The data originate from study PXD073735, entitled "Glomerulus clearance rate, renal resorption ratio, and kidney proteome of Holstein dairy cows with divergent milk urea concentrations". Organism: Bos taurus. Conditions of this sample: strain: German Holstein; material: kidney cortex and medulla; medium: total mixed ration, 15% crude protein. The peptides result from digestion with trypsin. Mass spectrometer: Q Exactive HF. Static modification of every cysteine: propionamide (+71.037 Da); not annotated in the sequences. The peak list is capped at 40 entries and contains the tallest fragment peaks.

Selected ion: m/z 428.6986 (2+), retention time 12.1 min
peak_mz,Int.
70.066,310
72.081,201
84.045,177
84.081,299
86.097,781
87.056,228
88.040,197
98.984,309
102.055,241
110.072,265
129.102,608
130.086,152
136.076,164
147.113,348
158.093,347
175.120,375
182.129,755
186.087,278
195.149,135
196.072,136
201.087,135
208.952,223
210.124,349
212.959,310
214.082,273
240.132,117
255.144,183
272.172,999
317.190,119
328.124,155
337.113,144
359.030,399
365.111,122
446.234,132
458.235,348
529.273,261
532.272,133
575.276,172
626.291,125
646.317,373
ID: [+27.9949]-NANAGEPR
Probability correct: 0.90
Theoretical neutral mass: 855.3835 Da
Explained intensity: 39%
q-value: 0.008
Source protein: Sodium/potassium-transporting ATPase subunit alpha-1 (ATP1A1, Q08DA1)
Organism: Bos taurus
Precursor neutral mass: 855.383 Da
Order not fixed by the main ion series: N1-A2, G5-E6
Assigned peaks: P immonium 70.066, E-H2O immonium 84.045, N immonium 87.056, E immonium 102.055, y1-NH3 158.093, y1 175.120, a2 186.087, b2-H2O 196.072, b2 214.082, y2-NH3 255.144, y2 272.172, b3 328.124, y4 458.235, y5 529.273, y6-NH3 626.291